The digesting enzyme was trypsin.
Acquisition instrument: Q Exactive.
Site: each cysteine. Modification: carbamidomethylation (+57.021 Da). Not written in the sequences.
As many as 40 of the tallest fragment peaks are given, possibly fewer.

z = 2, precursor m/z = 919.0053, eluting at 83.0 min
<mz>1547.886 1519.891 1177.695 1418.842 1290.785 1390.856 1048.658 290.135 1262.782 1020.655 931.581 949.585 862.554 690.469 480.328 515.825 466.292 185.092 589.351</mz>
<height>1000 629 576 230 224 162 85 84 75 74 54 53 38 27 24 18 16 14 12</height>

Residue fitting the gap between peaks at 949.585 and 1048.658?
The difference is 99.073, which corresponds to valine (V), residue mass 99.068.

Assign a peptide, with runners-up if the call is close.
LRPIPITASVEIQEPSS
Chance of being right: 0.99

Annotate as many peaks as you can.
internal PS 185.092
y3 290.135
b9-H2O++ 466.292
b4 480.328
b10-H2O++ 515.825
b11++ 589.351
b6 690.469
b8 862.554
b9-H2O 931.581
b9 949.585
a10 1020.655
b10 1048.658
b11 1177.695
a12 1262.782
b12 1290.785
a13 1390.856
b13 1418.842
a14 1519.891
b14 1547.886

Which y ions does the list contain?
y3.

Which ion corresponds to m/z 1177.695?
You are looking at b11 at m/z 1177.695, which corresponds to the first 11 residues (LRPIPITASVE), charge 1+.

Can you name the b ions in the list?
b4, b6, b8, b9, b10, b11, b12, b13 and b14.

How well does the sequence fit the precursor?
Calc. m/z 919.0069, error -1.8 ppm.